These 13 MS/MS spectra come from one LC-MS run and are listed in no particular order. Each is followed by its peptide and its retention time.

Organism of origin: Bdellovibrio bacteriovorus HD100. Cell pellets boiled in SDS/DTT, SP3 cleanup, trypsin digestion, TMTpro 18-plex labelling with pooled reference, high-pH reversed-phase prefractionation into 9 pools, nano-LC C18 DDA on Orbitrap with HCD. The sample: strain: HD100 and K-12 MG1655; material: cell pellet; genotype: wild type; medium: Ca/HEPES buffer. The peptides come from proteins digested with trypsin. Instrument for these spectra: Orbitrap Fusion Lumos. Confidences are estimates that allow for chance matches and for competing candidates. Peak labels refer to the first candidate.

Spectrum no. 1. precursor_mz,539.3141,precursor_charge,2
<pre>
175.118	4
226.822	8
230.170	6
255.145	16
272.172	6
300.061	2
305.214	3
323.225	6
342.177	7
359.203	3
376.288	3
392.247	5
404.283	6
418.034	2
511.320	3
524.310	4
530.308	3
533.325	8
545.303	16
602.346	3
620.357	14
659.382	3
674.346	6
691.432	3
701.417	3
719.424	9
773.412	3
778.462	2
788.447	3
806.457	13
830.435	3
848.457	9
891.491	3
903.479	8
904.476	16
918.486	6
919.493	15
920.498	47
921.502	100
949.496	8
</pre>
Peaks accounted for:
175.118,y1
272.172,y2
359.203,y3
545.303,y5
674.346,y6
404.283,b1
533.325,b2
620.357,b3
719.424,b4
806.457,b5
255.145,y2-NH3
342.177,y3-NH3
602.346,b3-H2O
701.417,b4-H2O
788.447,b5-H2O
376.288,a1
691.432,a4
778.462,a5
530.308,parent-H2O++
305.214,intact tag
Proposed peptide: (+304.21)-VESVSPR - 99%
Recorded at 38.3 min

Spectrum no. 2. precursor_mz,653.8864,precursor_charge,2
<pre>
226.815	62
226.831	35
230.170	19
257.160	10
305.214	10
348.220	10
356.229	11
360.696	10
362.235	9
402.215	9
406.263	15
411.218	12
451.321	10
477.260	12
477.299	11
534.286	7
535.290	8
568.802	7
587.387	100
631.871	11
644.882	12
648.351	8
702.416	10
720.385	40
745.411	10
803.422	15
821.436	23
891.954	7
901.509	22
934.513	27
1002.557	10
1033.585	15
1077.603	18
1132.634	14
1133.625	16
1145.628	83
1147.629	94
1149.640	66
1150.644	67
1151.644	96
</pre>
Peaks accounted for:
587.387,y5
702.416,y6
901.509,y8
406.263,b1
477.299,b2
720.385,b4
821.436,b5
934.513,b6
1033.585,b7
257.160,y2-NH3
356.229,y3-NH3
803.422,b5-H2O
644.882,parent-H2O++
305.214,intact tag
Proposed peptide: (+304.21)-TAQDTIVVR - 99%
Recorded at 45.9 min

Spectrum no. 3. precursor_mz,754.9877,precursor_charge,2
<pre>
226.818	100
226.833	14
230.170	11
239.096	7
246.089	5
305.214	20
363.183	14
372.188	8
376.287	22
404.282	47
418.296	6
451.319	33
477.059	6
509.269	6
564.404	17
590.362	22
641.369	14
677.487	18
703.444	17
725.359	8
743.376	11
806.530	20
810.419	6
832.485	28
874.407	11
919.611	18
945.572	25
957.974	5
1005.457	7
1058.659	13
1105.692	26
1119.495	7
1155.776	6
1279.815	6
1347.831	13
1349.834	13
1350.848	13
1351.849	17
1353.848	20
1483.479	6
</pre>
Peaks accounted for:
451.319,y1
564.404,y2
677.487,y3
806.530,y4
919.611,y5
1105.692,y6
404.282,b1
590.362,b2
703.444,b3
832.485,b4
945.572,b5
1058.659,b6
376.287,a1
305.214,intact tag
Proposed peptide: (+304.21)-VWLELLK(+304.21) - 99%
Recorded at 91.9 min

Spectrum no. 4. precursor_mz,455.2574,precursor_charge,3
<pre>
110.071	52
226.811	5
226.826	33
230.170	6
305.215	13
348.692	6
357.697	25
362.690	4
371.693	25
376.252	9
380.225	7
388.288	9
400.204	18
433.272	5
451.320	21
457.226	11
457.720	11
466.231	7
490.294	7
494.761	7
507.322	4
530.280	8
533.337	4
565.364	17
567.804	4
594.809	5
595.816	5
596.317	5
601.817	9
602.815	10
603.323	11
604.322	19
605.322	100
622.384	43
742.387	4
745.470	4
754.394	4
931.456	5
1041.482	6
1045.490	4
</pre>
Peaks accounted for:
451.320,y1
565.364,y2
622.384,y3
380.225,y4++
494.761,y7++
376.252,b1
433.272,b2
490.294,b3
605.322,b4
742.387,b5
371.693,b5++
400.204,b6++
457.226,b7++
362.690,b5-H2O++
110.071,H immonium
305.215,intact tag
Proposed peptide: (+304.21)-AGGDHGNK(+304.21) - 99%
Recorded at 24.0 min

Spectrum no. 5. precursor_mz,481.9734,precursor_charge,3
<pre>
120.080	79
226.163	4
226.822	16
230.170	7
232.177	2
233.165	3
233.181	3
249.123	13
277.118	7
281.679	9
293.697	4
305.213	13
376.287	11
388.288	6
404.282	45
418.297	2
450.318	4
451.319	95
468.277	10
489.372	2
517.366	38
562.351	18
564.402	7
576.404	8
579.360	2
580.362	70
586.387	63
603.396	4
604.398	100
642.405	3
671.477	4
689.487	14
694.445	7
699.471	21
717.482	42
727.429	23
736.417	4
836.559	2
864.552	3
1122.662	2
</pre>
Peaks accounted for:
451.319,y1
226.163,y1++
580.362,y2
727.429,y3
404.282,b1
517.366,b2
604.398,b3
717.482,b4
864.552,b5
562.351,y2-H2O
281.679,y2-H2O++
586.387,b3-H2O
699.471,b4-H2O
376.287,a1
489.372,a2
576.404,a3
689.487,a4
836.559,a5
249.123,int FE-CO
277.118,int FE
120.080,F immonium
305.213,intact tag
Proposed peptide: (+304.21)-VLSLFEK(+304.21) - 99%
Recorded at 87.1 min

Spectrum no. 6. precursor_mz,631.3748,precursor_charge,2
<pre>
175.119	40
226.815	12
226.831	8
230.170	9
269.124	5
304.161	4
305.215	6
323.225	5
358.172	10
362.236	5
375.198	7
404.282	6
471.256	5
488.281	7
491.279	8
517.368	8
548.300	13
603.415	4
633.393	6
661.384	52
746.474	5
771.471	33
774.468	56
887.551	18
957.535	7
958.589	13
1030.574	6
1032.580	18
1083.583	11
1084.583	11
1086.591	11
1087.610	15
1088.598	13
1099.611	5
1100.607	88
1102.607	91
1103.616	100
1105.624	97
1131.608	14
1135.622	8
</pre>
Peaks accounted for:
175.119,y1
304.161,y2
375.198,y3
488.281,y4
771.471,y7
362.236,b1
491.279,b2
548.300,b3
661.384,b4
774.468,b5
887.551,b6
958.589,b7
358.172,y3-NH3
471.256,y4-NH3
633.393,a4
746.474,a5
305.215,intact tag
Proposed peptide: (+304.21)-GEGLIIAER - 99%
Recorded at 57.7 min

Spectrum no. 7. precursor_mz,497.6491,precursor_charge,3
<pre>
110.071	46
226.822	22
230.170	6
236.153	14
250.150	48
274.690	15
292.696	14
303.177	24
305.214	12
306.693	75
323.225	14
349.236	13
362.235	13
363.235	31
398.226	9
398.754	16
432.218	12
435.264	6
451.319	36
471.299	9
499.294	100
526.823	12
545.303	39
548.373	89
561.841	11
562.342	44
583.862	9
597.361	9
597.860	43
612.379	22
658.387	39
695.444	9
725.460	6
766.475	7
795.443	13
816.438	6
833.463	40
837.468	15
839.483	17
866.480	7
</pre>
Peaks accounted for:
451.319,y1
548.373,y2
274.690,y2++
695.444,y3
766.475,y4
362.235,b1
499.294,b2
250.150,b2++
612.379,b3
306.693,b3++
725.460,b4
363.235,b4++
398.754,b5++
471.299,a2
110.071,H immonium
305.214,intact tag
Proposed peptide: (+304.21)-GHLLAFPK(+304.21) - 99%
Recorded at 65.9 min

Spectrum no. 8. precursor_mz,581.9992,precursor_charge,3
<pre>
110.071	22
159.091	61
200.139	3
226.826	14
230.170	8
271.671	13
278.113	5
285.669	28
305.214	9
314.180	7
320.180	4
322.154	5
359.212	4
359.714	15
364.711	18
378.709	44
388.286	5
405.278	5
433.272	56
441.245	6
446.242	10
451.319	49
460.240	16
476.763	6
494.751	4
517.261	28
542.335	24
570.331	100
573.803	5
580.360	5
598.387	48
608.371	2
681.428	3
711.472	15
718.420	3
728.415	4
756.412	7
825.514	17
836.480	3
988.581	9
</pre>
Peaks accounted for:
451.319,y1
598.387,y2
711.472,y3
825.514,y4
988.581,y5
433.272,b1
570.331,b2
285.669,b2++
756.412,b3
378.709,b3++
460.240,b4++
517.261,b5++
573.803,b6++
405.278,a1
542.335,a2
728.415,a3
278.113,int YN
110.071,H immonium
159.091,W immonium
305.214,intact tag
Proposed peptide: (+304.21)-QHWYNLFK(+304.21) - 99%
Recorded at 73.8 min

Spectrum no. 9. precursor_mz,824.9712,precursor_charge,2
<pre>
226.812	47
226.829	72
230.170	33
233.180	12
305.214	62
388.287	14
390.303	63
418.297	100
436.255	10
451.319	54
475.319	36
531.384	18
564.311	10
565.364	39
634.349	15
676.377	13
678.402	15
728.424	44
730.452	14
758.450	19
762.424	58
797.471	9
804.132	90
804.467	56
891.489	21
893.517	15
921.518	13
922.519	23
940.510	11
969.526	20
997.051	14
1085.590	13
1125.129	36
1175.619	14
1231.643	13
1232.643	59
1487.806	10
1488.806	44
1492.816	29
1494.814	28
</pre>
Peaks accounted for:
451.319,y1
565.364,y2
728.424,y3
891.489,y4
1231.643,y7
418.297,b1
475.319,b2
758.450,b4
921.518,b5
390.303,a1
730.452,a4
893.517,a5
305.214,intact tag
Proposed peptide: (+304.21)-IGPWYYNK(+304.21) - 99%
Recorded at 74.0 min

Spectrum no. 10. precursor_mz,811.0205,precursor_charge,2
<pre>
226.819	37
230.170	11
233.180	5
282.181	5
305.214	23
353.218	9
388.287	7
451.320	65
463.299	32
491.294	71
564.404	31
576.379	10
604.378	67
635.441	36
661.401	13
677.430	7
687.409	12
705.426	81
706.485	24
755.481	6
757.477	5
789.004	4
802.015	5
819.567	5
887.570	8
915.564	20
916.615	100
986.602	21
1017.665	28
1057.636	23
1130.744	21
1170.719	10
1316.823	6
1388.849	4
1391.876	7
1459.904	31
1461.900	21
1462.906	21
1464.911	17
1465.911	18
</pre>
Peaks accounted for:
451.320,y1
564.404,y2
635.441,y3
706.485,y4
819.567,y5
916.615,y6
1017.665,y7
1130.744,y8
491.294,b1
604.378,b2
705.426,b3
915.564,b5
986.602,b6
1057.636,b7
1170.719,b8
687.409,b3-H2O
463.299,a1
576.379,a2
677.430,a3
887.570,a5
802.015,parent-H2O++
282.181,int PLA
353.218,int PLAA
305.214,intact tag
Proposed peptide: (+304.21)-WLTPLAALK(+304.21) - 99%
Recorded at 90.1 min

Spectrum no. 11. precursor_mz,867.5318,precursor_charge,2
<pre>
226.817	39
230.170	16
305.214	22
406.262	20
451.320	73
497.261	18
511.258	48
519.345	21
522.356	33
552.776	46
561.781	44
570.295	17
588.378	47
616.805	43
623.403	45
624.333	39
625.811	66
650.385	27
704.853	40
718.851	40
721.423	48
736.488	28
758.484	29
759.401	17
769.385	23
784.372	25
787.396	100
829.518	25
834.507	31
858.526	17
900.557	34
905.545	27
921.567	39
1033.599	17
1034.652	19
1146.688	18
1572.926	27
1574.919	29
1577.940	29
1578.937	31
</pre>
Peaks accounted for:
451.320,y1
588.378,y2
758.484,y4
829.518,y5
900.557,y6
406.262,b1
519.345,b2
650.385,b3
721.423,b4
834.507,b5
905.545,b6
1033.599,b8
1146.688,b9
858.526,parent-H2O++
305.214,intact tag
Proposed peptide: (+304.21)-TLMAIAAGLHK(+304.21) - 99%
Probable second peptide in the scan: (+304.21)-MTSYPHTQWMLGQLTAK(+304.21), charge 3, m/z 867.80; its peaks: y2 522.356, y3 623.403, b3 624.333, y4 736.488, b4 787.396, y6 921.567, y7 1034.652
Recorded at 79.8 min

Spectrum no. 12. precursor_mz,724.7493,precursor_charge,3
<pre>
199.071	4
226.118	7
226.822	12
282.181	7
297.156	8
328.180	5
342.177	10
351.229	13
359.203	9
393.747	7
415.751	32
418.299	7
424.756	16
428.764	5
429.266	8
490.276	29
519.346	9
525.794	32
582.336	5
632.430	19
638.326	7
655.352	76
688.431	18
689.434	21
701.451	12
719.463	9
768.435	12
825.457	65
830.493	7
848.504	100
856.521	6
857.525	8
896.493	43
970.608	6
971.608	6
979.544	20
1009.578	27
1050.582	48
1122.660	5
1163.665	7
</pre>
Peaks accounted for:
359.203,y3
655.352,y6
328.180,y6++
768.435,y7
825.457,y8
896.493,y9
1009.578,y10
1122.660,y11
418.299,b1
519.346,b2
632.430,b3
719.463,b4
848.504,b5
979.544,b6
1050.582,b7
1163.665,b8
342.177,y3-NH3
638.326,y6-NH3
701.451,b4-H2O
830.493,b5-H2O
226.118,int PQ
297.156,int PQA
Proposed peptide: (+304.21)-LTLSEMAILAGLPQAPSR - 99%
Recorded at 90.0 min

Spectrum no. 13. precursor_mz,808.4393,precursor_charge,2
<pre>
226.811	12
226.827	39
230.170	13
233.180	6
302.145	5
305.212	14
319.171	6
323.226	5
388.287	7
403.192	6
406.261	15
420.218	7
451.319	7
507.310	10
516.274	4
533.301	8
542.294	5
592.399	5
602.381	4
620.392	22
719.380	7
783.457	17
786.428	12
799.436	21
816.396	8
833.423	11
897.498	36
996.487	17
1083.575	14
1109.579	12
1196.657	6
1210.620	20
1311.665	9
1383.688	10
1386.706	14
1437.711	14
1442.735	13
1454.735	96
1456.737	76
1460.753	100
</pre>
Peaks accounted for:
319.171,y3
420.218,y4
533.301,y5
719.380,y6
833.423,y7
996.487,y8
1109.579,y9
1210.620,y10
406.261,b1
507.310,b2
620.392,b3
783.457,b4
897.498,b5
1083.575,b6
1196.657,b7
302.145,y3-NH3
403.192,y4-NH3
516.274,y5-NH3
816.396,y7-NH3
602.381,b3-H2O
592.399,a3
799.436,parent-H2O++
305.212,intact tag
Proposed peptide: (+304.21)-TTLYNWLTGSR - 99%
Recorded at 85.0 min